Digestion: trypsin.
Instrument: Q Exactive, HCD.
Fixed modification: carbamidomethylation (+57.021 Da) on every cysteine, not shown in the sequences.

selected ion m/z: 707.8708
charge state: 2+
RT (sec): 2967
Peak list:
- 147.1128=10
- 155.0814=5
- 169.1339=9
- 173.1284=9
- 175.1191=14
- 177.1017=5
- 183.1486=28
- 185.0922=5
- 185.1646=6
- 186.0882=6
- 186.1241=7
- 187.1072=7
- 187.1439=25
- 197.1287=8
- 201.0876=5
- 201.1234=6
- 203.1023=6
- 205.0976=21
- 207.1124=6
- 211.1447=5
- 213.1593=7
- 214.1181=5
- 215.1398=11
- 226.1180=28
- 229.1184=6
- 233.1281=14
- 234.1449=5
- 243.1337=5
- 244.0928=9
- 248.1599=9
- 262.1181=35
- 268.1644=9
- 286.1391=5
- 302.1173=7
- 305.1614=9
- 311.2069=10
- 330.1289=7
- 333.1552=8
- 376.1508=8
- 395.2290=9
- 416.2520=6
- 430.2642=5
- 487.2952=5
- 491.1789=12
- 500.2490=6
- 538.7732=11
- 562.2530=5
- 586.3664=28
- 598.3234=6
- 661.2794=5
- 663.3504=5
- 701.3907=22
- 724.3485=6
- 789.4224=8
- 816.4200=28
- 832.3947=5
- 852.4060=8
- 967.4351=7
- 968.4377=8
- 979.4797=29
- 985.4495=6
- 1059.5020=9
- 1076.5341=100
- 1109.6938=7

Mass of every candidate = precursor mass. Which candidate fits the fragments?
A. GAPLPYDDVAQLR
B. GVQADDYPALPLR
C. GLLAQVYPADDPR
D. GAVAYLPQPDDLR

Result: A, GAPLPYDDVAQLR. How many b and y ions match? 9 for A, 1 for B, 1 for C and 1 for D.

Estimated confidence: 99%
Fragment matches:
175.1191	y1
226.1180	b3
286.1391	int. DVA
330.1289	int. DDV
376.1508	int. PYD
487.2952	y4
491.1789	int. PYDD
538.7732	y9^2+
586.3664	y5
661.2794	int. PYDDVA
701.3907	y6
816.4200	y7
979.4797	y8
1059.5020	y9-NH3
1076.5341	y9